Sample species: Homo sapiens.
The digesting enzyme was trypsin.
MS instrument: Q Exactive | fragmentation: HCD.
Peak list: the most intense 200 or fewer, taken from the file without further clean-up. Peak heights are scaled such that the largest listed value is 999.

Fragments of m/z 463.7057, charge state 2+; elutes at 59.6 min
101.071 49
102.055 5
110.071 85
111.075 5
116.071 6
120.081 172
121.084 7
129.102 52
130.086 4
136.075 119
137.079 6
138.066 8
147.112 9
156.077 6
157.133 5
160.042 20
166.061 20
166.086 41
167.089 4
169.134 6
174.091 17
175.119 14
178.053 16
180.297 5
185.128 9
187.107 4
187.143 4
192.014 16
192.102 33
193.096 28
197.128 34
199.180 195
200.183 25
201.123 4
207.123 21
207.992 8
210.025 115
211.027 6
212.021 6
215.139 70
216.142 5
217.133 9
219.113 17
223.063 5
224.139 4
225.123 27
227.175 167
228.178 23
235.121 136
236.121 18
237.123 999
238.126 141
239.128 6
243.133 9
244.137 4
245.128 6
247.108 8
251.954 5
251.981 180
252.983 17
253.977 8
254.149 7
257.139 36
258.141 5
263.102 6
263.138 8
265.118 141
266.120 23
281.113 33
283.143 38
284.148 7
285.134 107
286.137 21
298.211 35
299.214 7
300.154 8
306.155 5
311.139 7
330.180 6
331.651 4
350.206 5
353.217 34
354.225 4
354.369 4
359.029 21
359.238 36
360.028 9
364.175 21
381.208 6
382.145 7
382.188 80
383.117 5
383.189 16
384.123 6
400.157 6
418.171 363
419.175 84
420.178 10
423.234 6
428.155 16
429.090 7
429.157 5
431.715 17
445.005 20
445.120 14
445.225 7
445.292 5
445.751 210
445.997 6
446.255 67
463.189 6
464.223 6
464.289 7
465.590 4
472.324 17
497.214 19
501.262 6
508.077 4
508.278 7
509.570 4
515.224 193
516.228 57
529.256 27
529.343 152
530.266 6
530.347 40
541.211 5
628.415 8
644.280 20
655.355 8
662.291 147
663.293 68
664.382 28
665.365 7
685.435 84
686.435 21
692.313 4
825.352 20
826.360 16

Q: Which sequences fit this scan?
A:
1. TYFPHFD - near certain, 99%

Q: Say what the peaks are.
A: immonium H at 110.071, immonium H M+1 at 111.075, immonium F at 120.081, immonium F M+1 at 121.084, immonium Y at 136.075, immonium Y M+1 at 137.079, internal FP-28 at 217.133, a2 at 237.123, a2 M+1 at 238.126, a2 M+2 at 239.128, internal FP at 245.128, b2-18 at 247.108, internal HF-28 at 257.139, internal HF-28 M+1 at 258.141, y2-18 at 263.102, b2 at 265.118, b2 M+1 at 266.120, y2 at 281.113, internal YF-28 at 283.143, internal YF-28 M+1 at 284.148, internal HF at 285.134, internal HF M+1 at 286.137, internal YF at 311.139, y5^2 at 331.651, internal FPH at 382.188, internal FPH M+1 at 383.189, y3-18 at 400.157, y3 at 418.171, y3 M+1 at 419.175, y3 M+2 at 420.178, y4-18 at 497.214, y4 at 515.224, y4 M+1 at 516.228, internal FPHF at 529.256, y5-18 at 644.280, y5 at 662.291, y5 M+1 at 663.293, y6 at 825.352, y6 M+1 at 826.360

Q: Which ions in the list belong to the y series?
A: y2, y3, y4, y5 and y6.

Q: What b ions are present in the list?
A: b2.

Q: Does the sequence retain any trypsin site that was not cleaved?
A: There are none.